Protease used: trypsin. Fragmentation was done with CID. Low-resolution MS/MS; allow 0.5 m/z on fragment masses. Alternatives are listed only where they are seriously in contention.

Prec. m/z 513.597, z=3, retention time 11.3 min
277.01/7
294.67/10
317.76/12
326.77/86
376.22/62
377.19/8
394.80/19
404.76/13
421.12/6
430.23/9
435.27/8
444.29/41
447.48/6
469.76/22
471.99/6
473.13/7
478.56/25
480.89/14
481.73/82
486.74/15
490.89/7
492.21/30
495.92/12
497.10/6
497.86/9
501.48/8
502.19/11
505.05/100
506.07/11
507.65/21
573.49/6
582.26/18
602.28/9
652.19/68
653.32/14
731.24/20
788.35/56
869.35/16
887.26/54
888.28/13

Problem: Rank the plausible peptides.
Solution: [TMT6plex]-DQEEGVM[Oxidation]EK[TMT6plex] (high)

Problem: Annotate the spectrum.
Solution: 505.05 = y2, 652.19 = y3, 326.77 = y3^2, 404.76 = y5^2, 473.13 = b2, 602.28 = b3, 731.24 = b4, 788.35 = b5, 394.80 = b5^2, 887.26 = b6, 444.29 = b6^2, 582.26 = b8^2, 869.35 = b6-H2O, 435.27 = b6-H2O^2, 376.22 = y1 or y4^2, 507.65 = parent-H2O^3, 506.07 = y2 13C, 653.32 = y3 13C, 888.28 = b6 13C

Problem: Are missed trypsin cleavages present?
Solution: None were missed.

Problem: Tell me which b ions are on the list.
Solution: b2, b3, b4, b5, b6 and b8.

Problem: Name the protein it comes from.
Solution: Metal cation symporter ZIP14 (SLC39A14, Q15043), residues 268 to 276.